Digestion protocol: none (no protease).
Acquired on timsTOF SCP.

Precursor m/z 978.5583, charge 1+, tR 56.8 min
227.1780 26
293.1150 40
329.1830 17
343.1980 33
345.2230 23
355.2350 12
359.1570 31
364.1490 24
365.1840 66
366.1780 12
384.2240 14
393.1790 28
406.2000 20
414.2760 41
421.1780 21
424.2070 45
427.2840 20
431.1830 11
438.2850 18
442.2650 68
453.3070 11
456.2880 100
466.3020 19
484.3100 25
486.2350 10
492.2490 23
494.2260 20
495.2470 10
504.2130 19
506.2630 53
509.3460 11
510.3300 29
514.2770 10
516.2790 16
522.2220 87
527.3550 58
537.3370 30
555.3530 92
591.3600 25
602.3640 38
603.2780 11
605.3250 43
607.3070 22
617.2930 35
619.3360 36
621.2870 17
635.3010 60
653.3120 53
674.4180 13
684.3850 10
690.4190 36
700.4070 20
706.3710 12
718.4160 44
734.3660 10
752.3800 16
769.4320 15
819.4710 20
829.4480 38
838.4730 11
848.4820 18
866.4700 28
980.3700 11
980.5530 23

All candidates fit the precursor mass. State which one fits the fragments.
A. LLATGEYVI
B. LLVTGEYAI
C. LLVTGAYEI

Answer: C

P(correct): 0.99
Explained peaks: 424.2070 y3, 495.2470 y4, 653.3120 y6, 752.3800 y7, 227.1780 b2, 427.2840 b4, 484.3100 b5, 555.3530 b6, 718.4160 b7, 406.2000 y3-18, 635.3010 y6-18, 734.3660 y7-18, 466.3020 b5-18, 537.3370 b6-18, 700.4070 b7-18, 829.4480 b8-18, 527.3550 a6, 690.4190 a7, 329.1830 int. VTGA, 364.1490 int. AYE, 393.1790 int. TGAY, 421.1780 int. GAYE